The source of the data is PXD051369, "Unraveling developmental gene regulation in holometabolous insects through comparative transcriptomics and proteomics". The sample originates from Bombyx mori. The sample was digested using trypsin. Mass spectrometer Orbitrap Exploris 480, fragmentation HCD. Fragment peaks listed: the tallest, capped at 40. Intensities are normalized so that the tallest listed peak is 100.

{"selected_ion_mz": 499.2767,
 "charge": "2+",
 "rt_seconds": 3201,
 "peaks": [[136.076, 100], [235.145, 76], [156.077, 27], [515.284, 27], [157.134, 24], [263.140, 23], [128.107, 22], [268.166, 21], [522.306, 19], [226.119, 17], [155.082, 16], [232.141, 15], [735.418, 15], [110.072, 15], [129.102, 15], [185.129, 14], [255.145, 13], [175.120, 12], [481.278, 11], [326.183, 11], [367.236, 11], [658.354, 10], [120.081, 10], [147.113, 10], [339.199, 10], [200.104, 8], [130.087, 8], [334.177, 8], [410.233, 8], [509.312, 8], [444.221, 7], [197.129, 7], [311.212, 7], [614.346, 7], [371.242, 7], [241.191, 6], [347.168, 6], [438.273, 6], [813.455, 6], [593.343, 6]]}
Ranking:
1. YVAAAPVAVH | 99%
Mods: none | Elemental formula: C47H72N12O12 | Calculated mass: 996.5393 Da | Error: -0.4 ppm | Residues the ladder does not order: Y1-V2, P6-V7
Assigned peaks: 110.072 [imm H]; 136.076 [imm Y]; 156.077 [y1+]; 197.129 [int PV]; 235.145 [a2+]; 255.145 [y2+]; 263.140 [b2+]; 268.166 [int APV]; 326.183 [y3+]; 334.177 [b3+]; 367.236 [int PVAV]; 522.306 [y5+]; 593.343 [y6+]; 735.418 [y8+]